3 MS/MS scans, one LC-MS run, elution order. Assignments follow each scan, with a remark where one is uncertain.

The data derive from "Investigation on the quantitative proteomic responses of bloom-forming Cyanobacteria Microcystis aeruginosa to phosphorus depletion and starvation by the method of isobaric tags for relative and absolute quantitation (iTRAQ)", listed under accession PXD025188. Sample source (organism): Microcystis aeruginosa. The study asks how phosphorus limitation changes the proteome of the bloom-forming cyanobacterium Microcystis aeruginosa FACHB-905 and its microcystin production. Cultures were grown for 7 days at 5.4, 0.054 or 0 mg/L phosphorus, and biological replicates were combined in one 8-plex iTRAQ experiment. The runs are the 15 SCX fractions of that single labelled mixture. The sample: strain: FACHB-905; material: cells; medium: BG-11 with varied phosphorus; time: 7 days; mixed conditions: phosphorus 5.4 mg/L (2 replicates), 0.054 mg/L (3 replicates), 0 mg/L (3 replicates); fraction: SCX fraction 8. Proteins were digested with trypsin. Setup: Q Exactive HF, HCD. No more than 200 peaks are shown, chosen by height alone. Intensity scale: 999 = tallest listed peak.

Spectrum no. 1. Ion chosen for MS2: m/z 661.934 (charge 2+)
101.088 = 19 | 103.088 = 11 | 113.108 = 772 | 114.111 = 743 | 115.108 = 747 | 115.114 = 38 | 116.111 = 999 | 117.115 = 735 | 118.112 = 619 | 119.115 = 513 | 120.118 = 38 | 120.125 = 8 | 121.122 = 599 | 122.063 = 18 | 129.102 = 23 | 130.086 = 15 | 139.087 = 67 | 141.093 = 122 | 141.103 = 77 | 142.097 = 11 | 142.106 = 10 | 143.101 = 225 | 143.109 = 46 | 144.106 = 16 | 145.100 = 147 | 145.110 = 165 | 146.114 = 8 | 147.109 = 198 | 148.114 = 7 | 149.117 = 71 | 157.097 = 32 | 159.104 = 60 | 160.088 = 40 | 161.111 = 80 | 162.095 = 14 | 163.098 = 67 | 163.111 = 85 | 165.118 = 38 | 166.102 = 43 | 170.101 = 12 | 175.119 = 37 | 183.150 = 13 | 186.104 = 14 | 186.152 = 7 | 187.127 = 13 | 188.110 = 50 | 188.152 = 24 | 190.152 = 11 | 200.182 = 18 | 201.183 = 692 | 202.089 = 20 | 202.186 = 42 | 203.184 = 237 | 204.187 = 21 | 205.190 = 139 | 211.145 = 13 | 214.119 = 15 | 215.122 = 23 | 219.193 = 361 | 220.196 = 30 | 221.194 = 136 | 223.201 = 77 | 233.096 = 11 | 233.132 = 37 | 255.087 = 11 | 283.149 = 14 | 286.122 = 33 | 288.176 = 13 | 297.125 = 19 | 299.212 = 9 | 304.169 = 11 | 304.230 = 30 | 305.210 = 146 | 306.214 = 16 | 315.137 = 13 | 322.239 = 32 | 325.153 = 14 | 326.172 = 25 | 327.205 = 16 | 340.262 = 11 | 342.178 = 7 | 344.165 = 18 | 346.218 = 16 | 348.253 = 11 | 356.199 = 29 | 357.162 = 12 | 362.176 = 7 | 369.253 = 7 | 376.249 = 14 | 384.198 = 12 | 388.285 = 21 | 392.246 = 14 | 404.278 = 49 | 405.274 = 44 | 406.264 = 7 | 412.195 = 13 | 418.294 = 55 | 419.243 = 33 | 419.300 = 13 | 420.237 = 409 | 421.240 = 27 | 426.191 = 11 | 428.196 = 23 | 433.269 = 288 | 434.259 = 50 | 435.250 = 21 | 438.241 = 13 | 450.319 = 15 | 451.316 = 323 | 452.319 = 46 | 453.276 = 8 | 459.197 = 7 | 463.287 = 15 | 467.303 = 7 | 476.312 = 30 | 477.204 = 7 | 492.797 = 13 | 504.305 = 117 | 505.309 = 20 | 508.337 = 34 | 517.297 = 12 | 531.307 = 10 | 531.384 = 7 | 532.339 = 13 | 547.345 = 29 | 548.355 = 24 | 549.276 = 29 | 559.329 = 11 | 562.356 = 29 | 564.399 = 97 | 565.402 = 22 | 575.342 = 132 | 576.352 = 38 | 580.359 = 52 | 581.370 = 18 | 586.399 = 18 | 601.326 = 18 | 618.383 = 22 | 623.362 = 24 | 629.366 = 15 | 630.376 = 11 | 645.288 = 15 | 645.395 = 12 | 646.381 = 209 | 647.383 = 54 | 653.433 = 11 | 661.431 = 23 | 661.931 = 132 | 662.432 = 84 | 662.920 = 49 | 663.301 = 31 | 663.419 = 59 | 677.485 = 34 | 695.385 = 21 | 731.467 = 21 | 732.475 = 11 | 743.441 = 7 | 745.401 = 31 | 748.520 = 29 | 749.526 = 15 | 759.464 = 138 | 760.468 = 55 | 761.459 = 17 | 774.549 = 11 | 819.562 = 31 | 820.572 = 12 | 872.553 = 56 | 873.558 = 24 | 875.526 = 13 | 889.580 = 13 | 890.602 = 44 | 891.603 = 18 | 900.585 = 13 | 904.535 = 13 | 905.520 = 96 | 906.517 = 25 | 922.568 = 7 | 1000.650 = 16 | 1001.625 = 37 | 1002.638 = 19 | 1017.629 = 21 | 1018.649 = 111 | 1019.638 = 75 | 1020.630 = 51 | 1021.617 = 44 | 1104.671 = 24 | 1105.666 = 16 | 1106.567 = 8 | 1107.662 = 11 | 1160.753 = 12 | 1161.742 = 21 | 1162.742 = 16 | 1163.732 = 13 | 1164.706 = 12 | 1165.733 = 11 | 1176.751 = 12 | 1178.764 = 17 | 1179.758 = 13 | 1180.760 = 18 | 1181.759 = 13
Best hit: [iTRAQ8plex]-QAAAIIK[iTRAQ8plex], 99%
Explained intensity: 56%
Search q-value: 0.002
Source protein: Small ribosomal subunit protein uS2 (rpsB, B0JTL2)
Residues: 75-81
Explained peaks: 113.108 = reporter ion, 114.111 = reporter ion, 115.108 = reporter ion, 115.114 = reporter ion, 116.111 = reporter ion, 117.115 = reporter ion, 118.112 = reporter ion, 119.115 = reporter ion, 120.118 = reporter ion, 121.122 = reporter ion, 214.119 = int. AAA, 305.210 = cleaved tag, 306.214 = cleaved tag iso1, 405.274 = a1, 433.269 = b1, 451.316 = y1, 452.319 = y1 iso1, 476.312 = a2, 504.305 = b2, 505.309 = b2 iso1, 547.345 = a3, 564.399 = y2, 565.402 = y2 iso1, 575.342 = b3, 618.383 = a4, 646.381 = b4, 647.383 = b4 iso1, 661.931 = parent^2+, 662.432 = parent^2+ iso1, 677.485 = y3, 731.467 = a5, 732.475 = a5 iso1, 748.520 = y4, 749.526 = y4 iso1, 759.464 = b5, 760.468 = b5 iso1, 819.562 = y5, 820.572 = y5 iso1, 872.553 = b6, 873.558 = b6 iso1, 890.602 = y6, 891.603 = y6 iso1

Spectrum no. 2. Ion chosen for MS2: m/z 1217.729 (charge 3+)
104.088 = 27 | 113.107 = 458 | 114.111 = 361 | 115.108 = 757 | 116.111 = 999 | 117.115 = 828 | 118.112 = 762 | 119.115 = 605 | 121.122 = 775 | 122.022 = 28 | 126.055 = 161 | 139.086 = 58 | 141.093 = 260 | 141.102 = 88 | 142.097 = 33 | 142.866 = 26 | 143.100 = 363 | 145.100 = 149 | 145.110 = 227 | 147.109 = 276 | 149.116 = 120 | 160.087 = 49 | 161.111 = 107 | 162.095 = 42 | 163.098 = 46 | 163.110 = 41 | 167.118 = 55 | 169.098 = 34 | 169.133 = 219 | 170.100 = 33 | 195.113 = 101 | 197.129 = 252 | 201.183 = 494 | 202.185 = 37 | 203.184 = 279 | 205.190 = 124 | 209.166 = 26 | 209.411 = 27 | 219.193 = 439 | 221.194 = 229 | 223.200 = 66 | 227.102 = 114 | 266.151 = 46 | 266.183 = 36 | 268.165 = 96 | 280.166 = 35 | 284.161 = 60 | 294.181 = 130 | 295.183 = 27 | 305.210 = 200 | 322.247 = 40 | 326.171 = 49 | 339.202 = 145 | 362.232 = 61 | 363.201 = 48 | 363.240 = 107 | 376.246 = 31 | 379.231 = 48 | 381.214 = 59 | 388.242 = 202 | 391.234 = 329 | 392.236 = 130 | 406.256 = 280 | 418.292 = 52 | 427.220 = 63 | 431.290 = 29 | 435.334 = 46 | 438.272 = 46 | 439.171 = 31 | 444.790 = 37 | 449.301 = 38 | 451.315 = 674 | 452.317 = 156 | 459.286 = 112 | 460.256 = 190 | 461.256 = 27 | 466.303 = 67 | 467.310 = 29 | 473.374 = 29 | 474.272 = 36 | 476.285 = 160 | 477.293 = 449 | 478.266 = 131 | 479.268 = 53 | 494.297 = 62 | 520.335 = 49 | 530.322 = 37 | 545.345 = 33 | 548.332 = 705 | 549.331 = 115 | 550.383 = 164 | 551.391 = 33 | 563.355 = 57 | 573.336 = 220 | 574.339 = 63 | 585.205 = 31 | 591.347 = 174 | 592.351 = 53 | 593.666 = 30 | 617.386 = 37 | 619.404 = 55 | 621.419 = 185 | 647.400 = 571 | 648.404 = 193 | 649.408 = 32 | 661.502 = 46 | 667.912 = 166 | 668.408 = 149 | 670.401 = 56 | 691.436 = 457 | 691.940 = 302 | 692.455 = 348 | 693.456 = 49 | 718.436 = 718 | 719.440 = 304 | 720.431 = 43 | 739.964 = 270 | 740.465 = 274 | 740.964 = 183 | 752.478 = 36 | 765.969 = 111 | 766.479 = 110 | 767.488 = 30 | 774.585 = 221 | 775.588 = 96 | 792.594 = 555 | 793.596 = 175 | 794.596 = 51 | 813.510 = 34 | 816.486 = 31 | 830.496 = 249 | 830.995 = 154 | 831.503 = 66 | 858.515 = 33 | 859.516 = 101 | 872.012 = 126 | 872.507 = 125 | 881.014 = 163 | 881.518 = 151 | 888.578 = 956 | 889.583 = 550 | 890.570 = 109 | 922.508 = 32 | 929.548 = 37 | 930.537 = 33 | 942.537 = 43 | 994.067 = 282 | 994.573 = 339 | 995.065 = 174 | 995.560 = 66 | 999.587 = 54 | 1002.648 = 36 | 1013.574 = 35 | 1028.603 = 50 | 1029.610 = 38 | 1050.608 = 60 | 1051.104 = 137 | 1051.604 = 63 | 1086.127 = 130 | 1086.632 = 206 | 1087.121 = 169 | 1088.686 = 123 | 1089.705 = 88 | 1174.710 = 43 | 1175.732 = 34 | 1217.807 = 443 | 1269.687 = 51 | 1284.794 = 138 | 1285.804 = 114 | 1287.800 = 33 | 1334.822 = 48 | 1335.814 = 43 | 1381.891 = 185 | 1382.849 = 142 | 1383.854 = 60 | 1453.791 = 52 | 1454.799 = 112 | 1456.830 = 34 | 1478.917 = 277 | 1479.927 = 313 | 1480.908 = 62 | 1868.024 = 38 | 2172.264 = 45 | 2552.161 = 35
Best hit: [iTRAQ8plex]-TATAAPSK[iTRAQ8plex]PVETPEIAPPPVSIPVAAVK[iTRAQ8plex], 90%
Explained intensity: 47%
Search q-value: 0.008
Source protein: Dihydrolipoamide acetyltransferase component of pyruvate dehydrogenase complex (MAE_59640, B0JJ78)
Residues: 92-119
Explained peaks: 113.107 = reporter ion, 114.111 = reporter ion, 115.108 = reporter ion, 116.111 = reporter ion, 117.115 = reporter ion, 118.112 = reporter ion, 119.115 = reporter ion, 121.122 = reporter ion, 268.165 = int. PVA, 284.161 = int. PVS, 294.181 = int. PPV, 295.183 = int. PPV iso1, 305.210 = cleaved tag, 326.171 = int. PVE, 339.202 = int. PVAA, 363.201 = int. APPP, 379.231 = int. IAPP, 391.234 = int. PPPV, 392.236 = int. PPPV iso1, 406.256 = b1, 438.272 = int. PVAAV, 444.790 = y6^2+, 449.301 = a2, 451.315 = y1, 452.317 = y1 iso1, 459.286 = b2-H2O, 477.293 = b2, 478.266 = int. PPPVS, 479.268 = int. PPPVS iso1, 494.297 = int. PPVSI, 550.383 = y2, 551.391 = y2 iso1, 591.347 = int. PPPVSI, 592.351 = int. PPPVSI iso1, 617.386 = int. PSK[iTRAQ8plex], 621.419 = y3, 691.436 = y11^2+, 691.940 = y11^2+ iso1, 692.455 = y4, 693.456 = y4 iso1, 739.964 = y12^2+, 740.465 = y12^2+ iso1, 740.964 = y12^2+ iso2, 813.510 = int. PSK[iTRAQ8plex]PV, 888.578 = y6, 889.583 = y6 iso1, 930.537 = b13^2+, 1051.104 = y18-H2O^2+, 1051.604 = y18-H2O^2+ iso1, 1088.686 = y8, 1284.794 = y10, 1285.804 = y10 iso1, 1478.917 = y12, 1479.927 = y12 iso1

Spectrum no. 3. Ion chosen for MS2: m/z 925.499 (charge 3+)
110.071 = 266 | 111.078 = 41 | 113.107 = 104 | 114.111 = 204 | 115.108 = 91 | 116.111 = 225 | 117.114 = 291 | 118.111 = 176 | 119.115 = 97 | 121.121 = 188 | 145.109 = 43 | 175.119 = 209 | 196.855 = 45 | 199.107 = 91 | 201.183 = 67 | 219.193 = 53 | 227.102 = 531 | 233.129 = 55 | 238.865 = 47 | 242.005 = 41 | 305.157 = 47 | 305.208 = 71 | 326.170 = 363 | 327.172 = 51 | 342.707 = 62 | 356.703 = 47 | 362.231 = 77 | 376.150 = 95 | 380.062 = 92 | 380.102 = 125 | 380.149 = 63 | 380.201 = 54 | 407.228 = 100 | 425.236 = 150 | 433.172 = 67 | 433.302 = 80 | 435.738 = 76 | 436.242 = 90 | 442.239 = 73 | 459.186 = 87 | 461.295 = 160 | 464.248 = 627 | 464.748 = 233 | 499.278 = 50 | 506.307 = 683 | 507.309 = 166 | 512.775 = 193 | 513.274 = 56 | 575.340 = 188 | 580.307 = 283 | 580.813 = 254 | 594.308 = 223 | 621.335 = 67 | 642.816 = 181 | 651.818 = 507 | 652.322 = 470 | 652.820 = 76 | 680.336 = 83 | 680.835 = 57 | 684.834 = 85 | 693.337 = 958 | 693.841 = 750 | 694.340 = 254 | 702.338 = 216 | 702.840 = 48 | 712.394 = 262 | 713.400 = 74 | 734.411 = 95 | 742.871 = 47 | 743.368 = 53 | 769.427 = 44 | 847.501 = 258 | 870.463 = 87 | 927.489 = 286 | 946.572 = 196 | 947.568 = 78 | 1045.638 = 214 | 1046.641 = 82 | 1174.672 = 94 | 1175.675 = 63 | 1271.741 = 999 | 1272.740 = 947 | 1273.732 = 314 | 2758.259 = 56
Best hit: none found